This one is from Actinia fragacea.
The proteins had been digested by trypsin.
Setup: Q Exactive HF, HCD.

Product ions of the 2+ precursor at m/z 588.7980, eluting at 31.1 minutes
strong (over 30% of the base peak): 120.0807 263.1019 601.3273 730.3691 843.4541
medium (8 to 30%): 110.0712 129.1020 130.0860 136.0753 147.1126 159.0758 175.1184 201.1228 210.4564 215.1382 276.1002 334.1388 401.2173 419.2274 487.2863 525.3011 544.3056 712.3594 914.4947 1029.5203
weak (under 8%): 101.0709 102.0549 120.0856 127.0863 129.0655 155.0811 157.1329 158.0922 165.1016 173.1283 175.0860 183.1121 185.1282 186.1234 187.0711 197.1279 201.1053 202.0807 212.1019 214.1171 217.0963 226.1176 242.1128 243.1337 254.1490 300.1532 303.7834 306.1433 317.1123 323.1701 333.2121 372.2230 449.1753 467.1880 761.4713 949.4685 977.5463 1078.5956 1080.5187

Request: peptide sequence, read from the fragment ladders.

The 2+ precursor ion, m/z 588.7980, has neutral mass 1175.581 Da.

With water plus a proton (19.018) as the starting point, the y ladder from the C-terminus reads:
y1 147.1126: +128.0948 = K
y3 333.2121: +186.0995 = tentatively S + V, order unknown
y5 487.2863: +154.0742 = tentatively G + P, order unknown
y6 544.3056: +57.0193 = G
y7 601.3273: +57.0217 = G
y8 730.3691: +129.0418 = E
y9 843.4541: +113.0850 = L/I
y10 914.4947: +71.0406 = A
y11 1029.5203: +115.0256 = possibly D
The last y ion falls 147.07 short of MH+, which corresponds to F

b series (read from the N-terminus; start 1.007, a proton):
b2 263.1019: +262.0946 = tentatively D + F, or M + M, order unknown
b3 334.1388: +71.0369 = A

The steps fix F(115.0256 Da)ALEGG(154.0742 Da)(186.0995 Da)K, where a mass stands for residues that they leave open. Leu and Ile weigh the same, so both are written L.

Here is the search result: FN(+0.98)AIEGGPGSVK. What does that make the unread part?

- N(+0.98): calculated 115.027, observed 115.0256
- PG: calculated 154.074, observed 154.0742
- SV: calculated 186.100, observed 186.0995
The peptide's calculated mass is 1175.582 Da.

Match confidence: near certain
Fragment assignments:
m/z 120.0807: imm(F)
m/z 730.3691: y8
m/z 601.3273: y7
m/z 843.4541: y9
m/z 263.1019: b2
m/z 1029.5203: y11
m/z 129.1020: y1-H2O
m/z 334.1388: b3
m/z 487.2863: y5
m/z 914.4947: y10
m/z 147.1126: y1
m/z 544.3056: y6
m/z 712.3594: y8-H2O
m/z 215.1382: int. IE-CO
m/z 159.0758: int. N(+0.98)A-CO
m/z 130.0860: y1-NH3
m/z 306.1433: a3
m/z 243.1337: int. IE
m/z 372.2230: y4-H2O
m/z 300.1532: int. N(+0.98)AI
m/z 157.1329: int. AI-CO
m/z 185.1282: int. AI
m/z 102.0549: imm(E)
m/z 333.2121: y3
m/z 242.1128: int. PGS
m/z 127.0863: int. GP-CO
m/z 187.0711: int. N(+0.98)A
m/z 155.0811: int. GP
m/z 317.1123: b3-NH3
m/z 212.1019: int. GGP